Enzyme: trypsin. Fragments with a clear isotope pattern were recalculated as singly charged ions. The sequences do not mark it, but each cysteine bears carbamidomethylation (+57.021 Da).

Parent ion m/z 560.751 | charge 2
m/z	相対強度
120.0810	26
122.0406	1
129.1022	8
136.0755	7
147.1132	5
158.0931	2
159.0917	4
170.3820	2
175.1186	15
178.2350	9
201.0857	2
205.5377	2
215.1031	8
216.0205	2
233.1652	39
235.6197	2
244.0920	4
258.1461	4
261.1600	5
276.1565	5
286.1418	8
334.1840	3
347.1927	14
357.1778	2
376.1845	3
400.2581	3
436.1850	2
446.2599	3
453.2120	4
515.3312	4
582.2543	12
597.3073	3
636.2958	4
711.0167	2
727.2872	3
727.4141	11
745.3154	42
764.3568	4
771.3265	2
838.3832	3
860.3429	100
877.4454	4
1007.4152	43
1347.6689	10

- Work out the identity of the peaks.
  120.0810	Imm-F
136.0755	Imm-Y
158.0931	y1-NH3
175.1186	y1
233.1652	a2
261.1600	b2
376.1845	b3
436.1850	y3-NH3
453.2120	y3
582.2543	y4
745.3154	y5
860.3429	y6
1007.4152	y7

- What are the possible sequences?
  * LFDYEYDR 99%

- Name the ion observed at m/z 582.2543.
  The peak at m/z 582.2543 is the ion y4, which here means the last 4 residues (EYDR), charge 1+.

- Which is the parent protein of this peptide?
  SFRICE_000292 (SFRICE_000292, A0A2H1VAA2, Spodoptera frugiperda), residues 342 to 349 (other genes whose proteins hold it: 2).

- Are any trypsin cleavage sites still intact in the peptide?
  Zero missed sites.